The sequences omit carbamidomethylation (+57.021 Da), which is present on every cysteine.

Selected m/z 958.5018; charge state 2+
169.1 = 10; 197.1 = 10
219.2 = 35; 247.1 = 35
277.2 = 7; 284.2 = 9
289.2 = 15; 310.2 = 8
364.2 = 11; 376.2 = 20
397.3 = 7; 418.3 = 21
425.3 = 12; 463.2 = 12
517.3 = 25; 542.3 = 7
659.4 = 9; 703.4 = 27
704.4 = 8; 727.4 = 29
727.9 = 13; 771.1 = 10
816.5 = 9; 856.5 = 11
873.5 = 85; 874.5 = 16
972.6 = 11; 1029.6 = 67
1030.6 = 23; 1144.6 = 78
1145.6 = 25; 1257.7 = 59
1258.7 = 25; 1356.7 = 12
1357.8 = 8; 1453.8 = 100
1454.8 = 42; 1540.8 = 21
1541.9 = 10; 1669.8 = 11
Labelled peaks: 219.2 a2; 247.1 b2; 289.2 y2; 376.2 b3; 418.3 y3; 463.2 b4; 517.3 y4; 542.3 b5-H2O; 659.4 b6; 703.4 y5; 704.4 y5 isotope; 727.4 y13++; 771.1 y14++; 816.5 y6; 856.5 y7-NH3; 873.5 y7; 874.5 y7 isotope; 972.6 y8; 1029.6 y9; 1030.6 y9 isotope; 1144.6 y10; 1145.6 y10 isotope; 1257.7 y11; 1258.7 y11 isotope; 1356.7 y12; 1357.8 y12 isotope; 1453.8 y13; 1454.8 y13 isotope; 1540.8 y14; 1541.9 y14 isotope; 1669.8 y15
Candidate: VFESPVLDGVGLWVENR (confident, 99%)
Chemical formula: C88H134N22O26
Theoretical neutral mass: 1914.9840 Da
Error: +2.7 ppm
Cleavages seen: 14 of 16
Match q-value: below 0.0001
Protein match: Myo-inositol-1-phosphate synthase (Nmar_0649, A9A3B6)
Residues: 93-109
Protein's organism: Nitrosopumilus maritimus
Precursor neutral mass: 1914.989 Da
Order taken from the database: V1-F2, N16-R17

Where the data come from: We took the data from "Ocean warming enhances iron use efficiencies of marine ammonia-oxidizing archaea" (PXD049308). Sample species: Nitrosopumilus maritimus SCM1. Sample details: strain: SCM1; material: whole cells; medium: trace metal clean medium with 1 mM ammonia. Protease: trypsin. Instrument = Orbitrap Fusion. Expect fragment mass errors of up to 0.5 m/z.